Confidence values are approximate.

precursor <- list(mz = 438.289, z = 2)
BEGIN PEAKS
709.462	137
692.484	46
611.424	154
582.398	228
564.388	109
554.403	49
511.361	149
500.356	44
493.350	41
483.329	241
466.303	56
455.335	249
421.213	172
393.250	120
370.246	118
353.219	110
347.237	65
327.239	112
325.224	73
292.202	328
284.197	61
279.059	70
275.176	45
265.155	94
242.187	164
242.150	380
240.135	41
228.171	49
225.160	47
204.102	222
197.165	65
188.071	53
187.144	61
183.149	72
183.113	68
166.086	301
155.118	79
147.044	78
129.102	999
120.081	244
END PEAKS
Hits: {"KAGLIKVF": "98%"}
Molecular formula: C43H74N10O9 | Monoisotopic mass: 874.5640 Da | Matched intensity: 41% | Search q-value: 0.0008 | Residues the ladder does not order: K1-L4
Peak annotations:
120.081: imm. F
166.086: y_1
183.113: b_2-NH3
240.135: b_3-NH3
242.150: int AGL
265.155: y_2
284.197: int GLI
347.237: b_7-NH3^2+
353.219: b_4-NH3
370.246: b_4
393.250: y_3
455.335: a_5
466.303: b_5-NH3
483.329: b_5
611.424: b_6
692.484: b_7-H2O

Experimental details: Sampled organism(s): Caenorhabditis elegans. The sample: strain: syp-4::ha(ie29); gfp::cosa-1(meIs8); genotype: HA-tagged SYP-4, GFP-tagged COSA-1; material: meiotic nuclei from germline; time: young adult (48 hours after L1); medium: peptone-enriched nematode growth medium with E. coli OP50; treatment: bait: anti-HA antibody (SYP-4::HA); extract: anti-HA immunoprecipitation, in-gel digestion. Cleaved with chymotrypsin.